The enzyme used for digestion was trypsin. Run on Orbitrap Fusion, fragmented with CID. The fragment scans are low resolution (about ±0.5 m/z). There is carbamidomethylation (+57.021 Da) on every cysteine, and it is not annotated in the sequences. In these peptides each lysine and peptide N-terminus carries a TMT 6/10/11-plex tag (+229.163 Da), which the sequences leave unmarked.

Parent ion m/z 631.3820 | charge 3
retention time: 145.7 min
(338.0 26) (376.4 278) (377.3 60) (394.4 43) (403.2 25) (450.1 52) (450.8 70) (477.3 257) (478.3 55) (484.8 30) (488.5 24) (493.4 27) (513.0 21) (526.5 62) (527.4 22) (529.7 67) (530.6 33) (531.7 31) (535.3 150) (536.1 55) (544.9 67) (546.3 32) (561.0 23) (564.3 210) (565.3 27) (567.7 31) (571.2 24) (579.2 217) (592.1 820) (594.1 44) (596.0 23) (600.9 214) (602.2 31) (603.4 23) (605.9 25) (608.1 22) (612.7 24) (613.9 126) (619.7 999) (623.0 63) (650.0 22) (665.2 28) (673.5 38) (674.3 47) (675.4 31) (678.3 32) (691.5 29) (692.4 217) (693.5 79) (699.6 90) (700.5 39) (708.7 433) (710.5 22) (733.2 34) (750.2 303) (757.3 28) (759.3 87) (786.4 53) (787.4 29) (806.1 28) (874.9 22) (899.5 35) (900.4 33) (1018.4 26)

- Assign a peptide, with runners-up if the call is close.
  {"AMQIIISTLQSTK": "99%"}

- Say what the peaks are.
  376.4 [y1], 477.3 [y2], 564.3 [y3], 692.4 [y4], 786.4 [b5], 899.5 [b6], 600.9 [b9++], 708.7 [b11++], 759.3 [b12++], 546.3 [y3-H2O], 535.3 [b8-H2O++], 592.1 [b9-H2O++], 699.6 [b11-H2O++], 750.2 [b12-H2O++], 377.3 [y1 isotope], 478.3 [y2 isotope], 565.3 [y3 isotope], 693.5 [y4 isotope], 787.4 [b5 isotope]

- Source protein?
  Vacuolar protein sorting-associated protein 35 (PAPYR_12477, A0ABQ8U1U7), residues 658 to 670.